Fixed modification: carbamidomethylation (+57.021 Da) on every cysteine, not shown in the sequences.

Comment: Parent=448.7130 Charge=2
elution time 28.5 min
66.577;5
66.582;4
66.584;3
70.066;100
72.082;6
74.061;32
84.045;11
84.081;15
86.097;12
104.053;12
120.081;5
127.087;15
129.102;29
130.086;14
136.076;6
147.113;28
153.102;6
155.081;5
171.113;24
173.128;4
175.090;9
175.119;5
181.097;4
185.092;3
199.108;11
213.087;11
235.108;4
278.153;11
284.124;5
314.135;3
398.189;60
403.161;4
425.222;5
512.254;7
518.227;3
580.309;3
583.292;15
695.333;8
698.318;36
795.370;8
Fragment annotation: immonium P 70.066, a1 74.061, immonium K-NH3 84.081, immonium M 104.053, immonium F 120.081, y1-H2O 129.102, y1-NH3 130.086, y1 147.113, a2 171.113, b2-H2O 181.097, internal PN[Deamidated]-CO 185.092, b2 199.108, internal PN[Deamidated] 213.087, internal SF 235.108, y2 278.153, internal PN[Deamidated]A 284.124, b3 314.135, y7++ 398.189, y3 425.222, y4 512.254, internal PN[Deamidated]ASF 518.227, y5 583.292, y6 698.318, y7 795.370
Proposed peptide: TPN[Deamidated]ASFMK
Chance of being right: 0.99
Mods: deamidation on N3 | Calculated monoisotopic mass: 895.4110 Da | Precursor error: +0.5 ppm | Backbone bonds with an ion: 7 of 7 | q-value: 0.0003 | Source protein: DNA topoisomerase domain protein (MXAN_1532, Q1DC39) | Taxon: Myxococcus xanthus | Precursor neutral mass: 895.411 Da | Residues the ladder does not order: none

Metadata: Sample source (organism): Myxococcus xanthus DK 1622. Sample details: strain: DK1622 derivative. The proteins underwent trypsin digestion. Instrument used: Q Exactive.